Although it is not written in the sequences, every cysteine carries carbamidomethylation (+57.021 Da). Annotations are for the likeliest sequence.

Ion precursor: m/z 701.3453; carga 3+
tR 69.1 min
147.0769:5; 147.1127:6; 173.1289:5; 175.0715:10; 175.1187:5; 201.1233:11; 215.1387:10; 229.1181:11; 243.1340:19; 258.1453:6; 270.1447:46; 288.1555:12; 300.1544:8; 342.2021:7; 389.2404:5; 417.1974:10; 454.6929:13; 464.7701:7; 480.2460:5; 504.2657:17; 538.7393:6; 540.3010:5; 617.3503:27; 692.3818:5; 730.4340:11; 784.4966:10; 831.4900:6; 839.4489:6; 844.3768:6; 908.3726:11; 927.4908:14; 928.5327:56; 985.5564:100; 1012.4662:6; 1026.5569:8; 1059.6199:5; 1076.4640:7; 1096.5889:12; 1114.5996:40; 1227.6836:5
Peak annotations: no ion series assigned
Sequence: unassigned
Neutral mass: 2101.014 Da

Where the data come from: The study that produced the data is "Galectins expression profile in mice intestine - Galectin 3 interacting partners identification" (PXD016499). Derived from Mus musculus. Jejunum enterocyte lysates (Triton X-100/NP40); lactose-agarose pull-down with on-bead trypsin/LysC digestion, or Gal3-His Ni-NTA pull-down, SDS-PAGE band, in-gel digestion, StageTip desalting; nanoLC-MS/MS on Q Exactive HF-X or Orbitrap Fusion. Recorded for this sample: strain: C57BL/6; material: jejunum enterocytes. The peptides come from proteins digested with trypsin. Precursors were fragmented using HCD.